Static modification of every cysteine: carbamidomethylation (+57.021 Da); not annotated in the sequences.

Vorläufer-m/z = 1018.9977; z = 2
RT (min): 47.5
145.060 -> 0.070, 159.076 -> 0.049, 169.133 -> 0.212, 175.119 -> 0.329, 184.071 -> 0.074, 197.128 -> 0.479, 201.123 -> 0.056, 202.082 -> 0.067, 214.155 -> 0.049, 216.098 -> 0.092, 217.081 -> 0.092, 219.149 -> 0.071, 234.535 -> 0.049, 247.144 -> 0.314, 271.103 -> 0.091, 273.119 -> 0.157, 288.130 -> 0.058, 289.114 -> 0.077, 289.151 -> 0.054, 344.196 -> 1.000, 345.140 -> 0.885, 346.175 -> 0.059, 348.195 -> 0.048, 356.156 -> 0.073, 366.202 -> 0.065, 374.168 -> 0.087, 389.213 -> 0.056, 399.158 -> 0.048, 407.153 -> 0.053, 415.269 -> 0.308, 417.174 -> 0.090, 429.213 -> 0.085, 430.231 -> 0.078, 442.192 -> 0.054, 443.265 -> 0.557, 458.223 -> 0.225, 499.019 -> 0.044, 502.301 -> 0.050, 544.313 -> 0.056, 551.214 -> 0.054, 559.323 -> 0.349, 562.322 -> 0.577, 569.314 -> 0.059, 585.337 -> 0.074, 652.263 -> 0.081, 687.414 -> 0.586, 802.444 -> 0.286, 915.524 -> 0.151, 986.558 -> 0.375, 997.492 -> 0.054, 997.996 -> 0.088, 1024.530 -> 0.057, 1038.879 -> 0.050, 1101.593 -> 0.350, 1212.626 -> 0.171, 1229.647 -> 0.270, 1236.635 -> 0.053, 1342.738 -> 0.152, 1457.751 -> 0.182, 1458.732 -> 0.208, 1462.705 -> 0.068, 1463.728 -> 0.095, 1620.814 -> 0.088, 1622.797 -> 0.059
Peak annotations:
mz,ion
145.060,b1+
175.119,y1+
184.071,b2-H2O+
202.082,b2+
271.103,b3-H2O+
273.119,y2-NH3+
289.114,b3+
389.213,y3+
399.158,b4-H2O+
407.153,QYD internal
417.174,b4+
502.301,y4+
559.323,y5+
687.414,y6+
802.444,y7+
915.524,y8+
986.558,y9+
1101.593,y10+
1212.626,y11-NH3+
1229.647,y11+
1342.738,y12+
1457.751,y13+
1620.814,y14+
Leading candidate: [+43.0058]-TGSQYDIQDAIDKGLVDR
Posterior probability: 99%
Competing matches: n/a
Modified residues: carbamylation on the N-terminus
Chemical formula: C85H137N25O33
Monoisotopic mass: 2035.9811 Da
Precursor error: -0.1 ppm
From protein: Desmoplakin (DSP, P15924)
Location: 2524-2541
Measured neutral mass: 2035.981 Da
Order not fixed by the main ion series: V16-D17

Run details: Taxon: Homo sapiens. Sample conditions: material: lung tissue; clinical group: lung squamous cell carcinoma tumor; method: label-free LC-MS/MS, Q Exactive, basic reversed-phase fractionation; fraction: bRPLC fraction 12. Enzyme used for proteolysis: trypsin. The experiment used HCD for fragmentation.